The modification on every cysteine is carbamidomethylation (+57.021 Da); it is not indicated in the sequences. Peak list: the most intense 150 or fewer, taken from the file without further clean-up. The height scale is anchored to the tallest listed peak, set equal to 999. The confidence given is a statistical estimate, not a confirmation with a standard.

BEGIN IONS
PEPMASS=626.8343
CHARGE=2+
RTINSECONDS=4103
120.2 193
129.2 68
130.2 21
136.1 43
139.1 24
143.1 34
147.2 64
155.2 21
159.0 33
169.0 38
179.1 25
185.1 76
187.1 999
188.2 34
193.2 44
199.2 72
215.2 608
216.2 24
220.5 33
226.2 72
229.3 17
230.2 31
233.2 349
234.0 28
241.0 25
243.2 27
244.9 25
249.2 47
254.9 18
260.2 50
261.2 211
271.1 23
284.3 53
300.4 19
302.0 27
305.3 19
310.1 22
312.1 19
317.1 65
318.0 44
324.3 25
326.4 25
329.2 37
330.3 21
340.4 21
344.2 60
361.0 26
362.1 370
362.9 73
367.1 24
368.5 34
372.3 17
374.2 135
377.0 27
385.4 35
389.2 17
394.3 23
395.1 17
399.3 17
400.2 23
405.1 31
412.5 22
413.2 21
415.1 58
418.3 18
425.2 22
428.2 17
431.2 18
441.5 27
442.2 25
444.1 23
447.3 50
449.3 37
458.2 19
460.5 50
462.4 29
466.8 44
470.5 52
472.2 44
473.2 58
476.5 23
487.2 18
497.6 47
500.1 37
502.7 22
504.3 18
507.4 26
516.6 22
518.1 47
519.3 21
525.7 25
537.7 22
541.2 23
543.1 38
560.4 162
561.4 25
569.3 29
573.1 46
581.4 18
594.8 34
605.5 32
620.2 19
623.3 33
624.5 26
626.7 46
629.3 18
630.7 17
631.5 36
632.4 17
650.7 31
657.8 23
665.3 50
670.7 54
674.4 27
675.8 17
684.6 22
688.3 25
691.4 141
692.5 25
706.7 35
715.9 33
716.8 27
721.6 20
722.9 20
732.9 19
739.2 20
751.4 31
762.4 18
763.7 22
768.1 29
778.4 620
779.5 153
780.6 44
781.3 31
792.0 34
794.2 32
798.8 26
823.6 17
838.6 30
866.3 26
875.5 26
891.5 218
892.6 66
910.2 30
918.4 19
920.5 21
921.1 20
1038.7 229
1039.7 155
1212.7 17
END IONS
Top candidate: TLFISMGEINK, almost certain
Modified residues: none; Chemical formula: C56H93N13O17S; Theoretical neutral mass: 1251.6533 Da; Share of listed intensity explained: 53%; Bond coverage: 8 of 10; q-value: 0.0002; Measured neutral mass: 1251.654 Da; Order taken from the database: T1-L2, G7-E8
Matched peaks:
ion	m/z
F immonium	120.2
y1-18	129.2
y1	147.2
a2	187.1
b2	215.2
y2-18	243.2
y2	261.2
b3-18	344.2
b3	362.1
b3 isotope	362.9
y3	374.2
a4	447.3
y5	560.4
y5 isotope	561.4
y6-17	674.4
y6	691.4
y6 isotope	692.5
y7	778.4
y7 isotope	779.5
y8	891.5
y8 isotope	892.6
y9	1038.7
y9 isotope	1039.7

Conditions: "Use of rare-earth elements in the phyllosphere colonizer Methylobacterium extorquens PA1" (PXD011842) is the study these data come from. The sample derives from Methylorubrum extorquens PA1. Recorded for this sample: strain: PA1; material: bacterial cells. Proteolysis: trypsin. Instrument: Orbitrap Fusion, HCD. Low-resolution MS/MS; allow 0.5 m/z on fragment masses.